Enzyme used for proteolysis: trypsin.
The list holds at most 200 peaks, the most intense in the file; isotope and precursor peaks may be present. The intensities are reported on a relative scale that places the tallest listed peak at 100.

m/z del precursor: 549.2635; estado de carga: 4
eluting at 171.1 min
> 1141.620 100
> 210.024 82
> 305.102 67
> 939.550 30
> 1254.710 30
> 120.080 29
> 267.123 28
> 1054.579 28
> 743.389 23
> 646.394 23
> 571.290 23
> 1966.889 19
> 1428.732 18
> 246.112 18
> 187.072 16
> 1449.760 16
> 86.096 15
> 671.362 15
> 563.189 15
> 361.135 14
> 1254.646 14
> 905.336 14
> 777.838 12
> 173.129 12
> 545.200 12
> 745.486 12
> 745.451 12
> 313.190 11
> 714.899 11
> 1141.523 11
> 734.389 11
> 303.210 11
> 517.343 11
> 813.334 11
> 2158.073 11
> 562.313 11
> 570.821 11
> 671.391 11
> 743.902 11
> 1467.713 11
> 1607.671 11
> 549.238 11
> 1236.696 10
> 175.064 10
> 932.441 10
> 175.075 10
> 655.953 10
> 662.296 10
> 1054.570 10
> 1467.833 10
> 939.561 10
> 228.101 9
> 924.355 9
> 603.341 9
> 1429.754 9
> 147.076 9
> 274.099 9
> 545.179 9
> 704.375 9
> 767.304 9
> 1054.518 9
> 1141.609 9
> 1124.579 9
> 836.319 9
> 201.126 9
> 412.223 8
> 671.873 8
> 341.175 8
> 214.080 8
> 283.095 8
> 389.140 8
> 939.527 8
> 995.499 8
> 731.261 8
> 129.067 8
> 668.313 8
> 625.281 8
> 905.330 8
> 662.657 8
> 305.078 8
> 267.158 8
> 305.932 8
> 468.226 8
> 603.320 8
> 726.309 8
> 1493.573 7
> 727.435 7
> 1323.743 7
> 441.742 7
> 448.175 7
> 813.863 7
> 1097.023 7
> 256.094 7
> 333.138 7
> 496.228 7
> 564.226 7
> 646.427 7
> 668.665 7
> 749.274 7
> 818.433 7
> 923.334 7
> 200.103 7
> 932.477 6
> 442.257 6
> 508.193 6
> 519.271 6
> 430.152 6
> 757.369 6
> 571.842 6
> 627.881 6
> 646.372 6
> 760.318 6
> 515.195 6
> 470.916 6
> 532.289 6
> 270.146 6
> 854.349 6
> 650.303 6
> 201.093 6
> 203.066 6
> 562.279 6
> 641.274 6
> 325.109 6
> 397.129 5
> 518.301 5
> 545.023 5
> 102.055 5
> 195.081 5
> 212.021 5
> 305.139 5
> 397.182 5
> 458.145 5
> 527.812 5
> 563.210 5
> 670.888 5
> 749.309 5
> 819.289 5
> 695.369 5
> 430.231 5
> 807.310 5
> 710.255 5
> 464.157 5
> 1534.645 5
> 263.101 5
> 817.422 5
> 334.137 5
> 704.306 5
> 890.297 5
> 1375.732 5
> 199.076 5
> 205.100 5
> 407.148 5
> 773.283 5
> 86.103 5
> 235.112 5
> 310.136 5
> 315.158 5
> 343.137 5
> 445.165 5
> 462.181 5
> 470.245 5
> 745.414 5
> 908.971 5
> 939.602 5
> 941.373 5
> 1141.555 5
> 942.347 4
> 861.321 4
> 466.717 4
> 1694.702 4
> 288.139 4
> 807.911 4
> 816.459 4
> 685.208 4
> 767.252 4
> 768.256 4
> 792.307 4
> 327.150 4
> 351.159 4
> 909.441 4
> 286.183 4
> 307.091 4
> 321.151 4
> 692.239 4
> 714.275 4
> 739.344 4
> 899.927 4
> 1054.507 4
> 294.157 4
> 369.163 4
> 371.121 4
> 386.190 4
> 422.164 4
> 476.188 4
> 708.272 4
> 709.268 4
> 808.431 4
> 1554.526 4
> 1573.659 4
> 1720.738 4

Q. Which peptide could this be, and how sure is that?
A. SSGESDFGSSLSNGHVETLRK
Confidence: 0.90

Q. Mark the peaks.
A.
imm. F 120.080
y5 646.394
imm. L/I 86.096
b6 563.189
b4 361.135
y6 745.451
y14-NH3²⁺ 734.389
y2 303.210
y4 517.343
y10-NH3²⁺ 562.313
y10²⁺ 570.821
y14-NH3 1467.713
y11-NH3 1236.696
b2 175.075
a2 147.076
SGE internal 274.099
b6-H2O 545.179
b8 767.304
b9-H2O 836.319
b3-H2O 214.080
y8 939.527
y6-H2O 727.435
y12-NH3 1323.743
b5 448.175
SGE-H2O internal 256.094
a4 333.138
b8-H2O 749.274
b10-H2O 923.334
b5-H2O 430.152
b9 854.349
y9-H2O²⁺ 518.301
prec-NH3⁴⁺ 545.023
imm. E 102.055
y12²⁺ 670.888
b7 710.255
b4-H2O 343.137
y17-NH3²⁺ 908.971
b10 941.373
y15-NH3²⁺ 807.911
y15²⁺ 816.459
y2-NH3 286.183
b7-H2O 692.239
GHV internal 294.157

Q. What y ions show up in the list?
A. y2, y4, y5, y6, y8, y10, y12 and y15.

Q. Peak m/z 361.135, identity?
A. m/z 361.135, ion b4, the first 4 residues (SSGE), charge 1+.

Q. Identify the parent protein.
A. MGC81160 protein (ovos2.L, Q6NRX1), residues 700 to 720 (shared; other genes: 1).

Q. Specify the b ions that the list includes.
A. b2, b4, b5, b6, b7, b8, b9 and b10.